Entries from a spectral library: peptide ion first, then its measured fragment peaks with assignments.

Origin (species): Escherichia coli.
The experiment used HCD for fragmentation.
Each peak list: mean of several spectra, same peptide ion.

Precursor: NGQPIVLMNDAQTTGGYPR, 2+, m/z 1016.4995
129.103;17
172.072;21 b2
175.120;32 y1
183.150;61 internal-PI-CO
189.098;16
197.130;13
211.144;65 internal-PI
262.151;51
266.077;38
272.173;35 y2
283.104;32 b3-NH3
300.130;76 b3
302.529;15
310.213;65 internal-PIV
414.177;63
423.297;22 internal-PIVL
493.242;12 b5-NH3
511.252;20
522.241;12
549.278;20 y5
573.301;25
592.313;10 b6-NH3
609.338;9 b6
650.329;15 y6
751.377;29 y7
876.421;19
878.912;31
879.425;32 y8
880.441;18 y8 isotope
950.473;56 y9
1007.971;15
1065.494;25 y10
1066.513;11 y10 isotope
1179.543;70 y11
1219.587;17
1310.576;82 y12
1423.667;100 y13
1506.677;47
1522.725;59 y14
1732.864;51 y16
Match confidence: almost certain, 99%

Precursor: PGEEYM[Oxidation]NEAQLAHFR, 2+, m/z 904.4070
101.071;12 imm(Q)
102.055;15 imm(E)
110.071;31 imm(H)
120.081;13 imm(F)
127.087;18 a2
129.102;19
136.076;67 imm(Y)
143.118;16
147.113;15
155.082;78 b2
158.093;9 y1-NH3
159.077;11 internal-GE-CO
171.113;18
175.119;75 y1
187.072;32 internal-GE
187.144;11
209.104;11 internal-AH
215.139;12
230.081;13
241.083;11 internal-EE-H2O
242.078;32
244.093;11 internal-NE
254.151;12
256.130;24 a3
259.092;16 internal-EE
260.089;32
262.086;9 internal-M[Oxidation]N
265.119;8
272.160;19
284.124;100 b3
316.114;30 internal-GEE
322.188;41 y2
367.162;17
385.172;28 a4
395.156;29 b4-H2O
413.167;81 b4
422.142;9
442.220;26 y3-NH3
459.247;48 y3
474.267;21
513.259;11 y4-NH3
530.285;47 y4
548.236;31 a5
576.228;16 b5
609.290;15
643.368;32 y5
659.269;13 b6-CH4SO
754.403;9 y6-NH3
771.426;31 y6
825.438;12 y7-NH3
842.464;66 y7
871.892;26
882.415;11
954.491;9
971.506;37 y8
981.482;10
1068.529;15 y9-NH3
1085.549;61 y9
1151.566;12
1168.586;60 y10-CH4SO
1232.589;10 y10
1331.649;43 y11-CH4SO
1460.700;17 y12-CH4SO
1646.758;16 y14-CH4SO
Match confidence: almost certain, 99%

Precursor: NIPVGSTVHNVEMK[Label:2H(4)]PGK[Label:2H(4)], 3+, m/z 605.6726
129.103;14
133.128;15 y1-H2O
141.102;12
151.137;6 y1
155.118;19
169.134;41 internal-PV-CO
173.092;6
175.118;8
183.113;19
197.128;11 internal-PV
200.139;100 a2
208.158;14 y2
227.085;9
228.138;12 b2
254.147;5 internal-PVG
264.166;5 internal-MK[Label:2H(4)]
270.128;27
287.202;7 y3-H2O
305.212;76 y3
327.162;5
343.159;5 internal-NVE
396.705;6
424.220;9
437.332;6 y4
523.292;5
524.299;15 y9++
529.958;6 y15+++
530.294;8 y15+++ isotope
588.779;13
596.288;6
597.291;38
597.783;59
607.285;12
678.357;11
687.371;6 y13-H2O++
688.377;7
695.887;6
696.381;30 y13++
743.398;10
745.926;14 y14++
746.413;10
746.891;5 b14-H2O++
771.416;10
771.937;5
773.438;7
785.928;5 y15-NH3++
792.408;6
794.447;26 y15++
795.435;12 b15-H2O++
796.462;5 y7
824.390;5
825.385;5
891.455;7
892.476;5
910.526;14 y8
911.507;7
979.524;9
1020.503;12
1047.583;17 y9
1087.542;7
1146.675;5 y10
1151.544;6
1284.687;7
1391.750;6 y13
Match confidence: almost certain, 99%